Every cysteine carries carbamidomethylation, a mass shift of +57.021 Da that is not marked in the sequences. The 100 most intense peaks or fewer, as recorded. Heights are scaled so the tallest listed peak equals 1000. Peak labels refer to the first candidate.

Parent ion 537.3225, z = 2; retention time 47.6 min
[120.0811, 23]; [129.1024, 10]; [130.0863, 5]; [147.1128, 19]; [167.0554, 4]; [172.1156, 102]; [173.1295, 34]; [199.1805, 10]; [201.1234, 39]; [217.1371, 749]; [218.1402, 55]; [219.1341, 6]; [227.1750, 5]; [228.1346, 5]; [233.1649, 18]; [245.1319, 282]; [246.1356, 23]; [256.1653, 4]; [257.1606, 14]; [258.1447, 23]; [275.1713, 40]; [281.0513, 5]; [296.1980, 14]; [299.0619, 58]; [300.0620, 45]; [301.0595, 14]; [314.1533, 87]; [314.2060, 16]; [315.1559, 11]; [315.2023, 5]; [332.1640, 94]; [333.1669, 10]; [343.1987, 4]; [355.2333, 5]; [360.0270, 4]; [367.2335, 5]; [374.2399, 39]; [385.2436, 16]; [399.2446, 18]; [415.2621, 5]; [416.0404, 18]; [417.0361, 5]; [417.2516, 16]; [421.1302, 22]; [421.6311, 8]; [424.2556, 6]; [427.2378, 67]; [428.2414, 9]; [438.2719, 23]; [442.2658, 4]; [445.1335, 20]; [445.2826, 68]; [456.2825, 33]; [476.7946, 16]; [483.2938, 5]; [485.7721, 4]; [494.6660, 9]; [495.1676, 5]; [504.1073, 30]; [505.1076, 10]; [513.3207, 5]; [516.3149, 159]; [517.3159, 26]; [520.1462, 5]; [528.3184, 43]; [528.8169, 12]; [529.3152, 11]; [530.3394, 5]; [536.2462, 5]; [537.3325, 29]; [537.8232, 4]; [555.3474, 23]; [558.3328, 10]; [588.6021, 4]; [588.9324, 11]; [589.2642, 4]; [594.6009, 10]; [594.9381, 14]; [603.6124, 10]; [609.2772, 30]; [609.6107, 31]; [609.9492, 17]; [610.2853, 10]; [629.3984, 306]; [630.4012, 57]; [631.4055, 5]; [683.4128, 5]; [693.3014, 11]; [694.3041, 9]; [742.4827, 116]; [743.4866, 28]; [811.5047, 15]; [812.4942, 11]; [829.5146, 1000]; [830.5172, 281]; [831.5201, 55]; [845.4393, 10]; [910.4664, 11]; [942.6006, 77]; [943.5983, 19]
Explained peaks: 147.1128 [y1]; 275.1713 [y2]; 374.2399 [y3]; 516.3149 [y5]; 629.3984 [y6]; 315.2023 [y6^2+]; 742.4827 [y7]; 829.5146 [y8]; 415.2621 [y8^2+]; 942.6006 [y9]; 245.1319 [b2]; 332.1640 [b3]; 558.3328 [b5]; 129.1024 [y1-H2O]; 130.0863 [y1-NH3]; 257.1606 [y2-H2O]; 258.1447 [y2-NH3]; 811.5047 [y8-H2O]; 812.4942 [y8-NH3]; 314.1533 [b3-H2O]; 427.2378 [b4-H2O]; 217.1371 [a2]; 530.3394 [a5]; 528.3184 [prec-H2O^2+]; 173.1295 [int IS-CO]; 199.1805 [int II-CO]; 201.1234 [int IS]; 227.1750 [int II]; 228.1346 [int VQ]; 256.1653 [int IAA]; 296.1980 [int ISI-H2O]; 314.2060 [int ISI]; 355.2333 [int IAAV]; 385.2436 [int SIIA]; 218.1402 [a2 M+1]; 246.1356 [b2 M+1]; 315.1559 [b3-H2O M+1]; 333.1669 [b3 M+1]; 428.2414 [b4-H2O M+1]; 517.3159 [y5 M+1]; 528.8169 [prec-H2O^2+ M+1]; 529.3152 [prec-H2O^2+ M+2]; 630.4012 [y6 M+1]; 631.4055 [y6 M+2]; 743.4866 [y7 M+1]; 830.5172 [y8 M+1]; 831.5201 [y8 M+2]; 943.5983 [y9 M+1]
Leading candidate: MISIIAAVQK
Confidence in the match: 99%
PTMs: none
Precursor error: -0.9 ppm
Intensity explained: 82%
Species: Homo sapiens
Neutral mass: 1072.630 Da

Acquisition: Origin (species): Homo sapiens. The technique used to fragment the peptides was HCD.